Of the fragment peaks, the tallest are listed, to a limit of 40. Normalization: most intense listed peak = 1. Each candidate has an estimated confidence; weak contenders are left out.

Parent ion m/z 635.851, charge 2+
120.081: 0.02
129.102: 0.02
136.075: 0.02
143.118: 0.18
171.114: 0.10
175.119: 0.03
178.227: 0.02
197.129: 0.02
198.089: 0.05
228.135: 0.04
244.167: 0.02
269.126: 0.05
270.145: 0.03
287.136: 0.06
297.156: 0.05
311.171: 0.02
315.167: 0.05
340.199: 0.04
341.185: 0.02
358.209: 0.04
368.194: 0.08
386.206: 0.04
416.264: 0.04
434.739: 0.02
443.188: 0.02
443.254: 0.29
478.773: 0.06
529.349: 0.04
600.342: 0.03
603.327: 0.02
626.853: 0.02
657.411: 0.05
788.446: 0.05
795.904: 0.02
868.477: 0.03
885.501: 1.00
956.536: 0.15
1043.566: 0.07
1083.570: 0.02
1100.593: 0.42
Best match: AVGSAPMQLQLR
Conf.: 0.99
Intensity explained: 87%
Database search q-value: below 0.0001
Residues whose order the peaks leave open: Q10-L11
Peak labels: y1 = 175.119; y3 = 416.264; y4 = 529.349; y5 = 657.411; y6 = 788.446; y7 = 885.501; y7^2 = 443.254; y8 = 956.536; y8^2 = 478.773; y9 = 1043.566; y10 = 1100.593; y11^2 = 600.342; b2 = 171.114; b3 = 228.135; b4 = 315.167; b5 = 386.206; y7-NH3 = 868.477; y7-NH3^2 = 434.739; y10-NH3 = 1083.570; b4-H2O = 297.156; b5-H2O = 368.194; a2 = 143.118; a5 = 358.209; parent-H2O^2 = 626.853

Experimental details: The proteins underwent trypsin digestion. The instrument in this experiment was Orbitrap Fusion Lumos; ions were fragmented by HCD.